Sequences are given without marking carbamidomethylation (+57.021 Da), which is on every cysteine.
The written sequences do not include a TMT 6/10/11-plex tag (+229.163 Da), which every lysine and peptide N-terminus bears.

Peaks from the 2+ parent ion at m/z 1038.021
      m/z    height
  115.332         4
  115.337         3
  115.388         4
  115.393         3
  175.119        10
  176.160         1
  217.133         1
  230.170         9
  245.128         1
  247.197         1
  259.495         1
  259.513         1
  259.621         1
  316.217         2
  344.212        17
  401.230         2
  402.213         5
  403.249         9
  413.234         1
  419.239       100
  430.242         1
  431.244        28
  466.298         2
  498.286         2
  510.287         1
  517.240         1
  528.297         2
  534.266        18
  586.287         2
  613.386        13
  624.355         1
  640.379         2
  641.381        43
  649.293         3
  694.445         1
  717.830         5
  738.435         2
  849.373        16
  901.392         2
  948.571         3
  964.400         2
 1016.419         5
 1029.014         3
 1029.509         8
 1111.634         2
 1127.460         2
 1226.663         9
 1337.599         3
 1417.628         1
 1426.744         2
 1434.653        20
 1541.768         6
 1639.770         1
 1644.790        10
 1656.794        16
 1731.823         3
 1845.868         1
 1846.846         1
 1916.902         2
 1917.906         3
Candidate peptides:
  NSPLPPLYDAEDDPFR: 99%
Mods: only the fixed ones | Elemental formula: C91[13C]4H140N21[15N]O30 | Matched intensity: 90% | Cleavages seen: 12 of 15 | Measured neutral mass: 2074.027 Da | Residues whose order the peaks leave open: P6-L7, A10-E11, P14-F15
Labelled peaks: 419.24 (y3), 641.38 (b4), 431.24 (b2), 1434.65 (y12), 534.27 (y4), 344.21 (b1), 1656.79 (b13), 849.37 (y7), 613.39 (a4), 175.12 (y1), 1644.79 (y14), 230.17 (tag ion), 403.25 (a2), 1226.66 (b9), 1029.51 (precursor-NH3++), 1541.77 (b12), 402.21 (y3-NH3), 717.83 (y12++), 649.29 (y5), 1029.01 (precursor-H2O++), 1731.82 (y15), 1337.60 (y11), 948.57 (b7), 316.22 (a1), 401.23 (y3-H2O), 528.30 (b3), 1111.63 (b8), 586.29 (internal PPLYD), 738.44 (b5), 964.40 (y8), 1127.46 (y9), 1426.74 (b11), 510.29 (b3-H2O), 1639.77 (b13-NH3), 624.36 (b4-NH3), 245.13 (internal PF), 413.23 (b2-H2O), 517.24 (y4-NH3), 1417.63 (y12-NH3), 217.13 (internal PF-CO)

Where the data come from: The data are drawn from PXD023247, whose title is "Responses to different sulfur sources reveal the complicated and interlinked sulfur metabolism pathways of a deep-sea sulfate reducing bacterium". The analysed material came from Oceanidesulfovibrio marinus. Proteins were subjected to digestion with trypsin. Which instrument and fragmentation? Q Exactive Plus and HCD.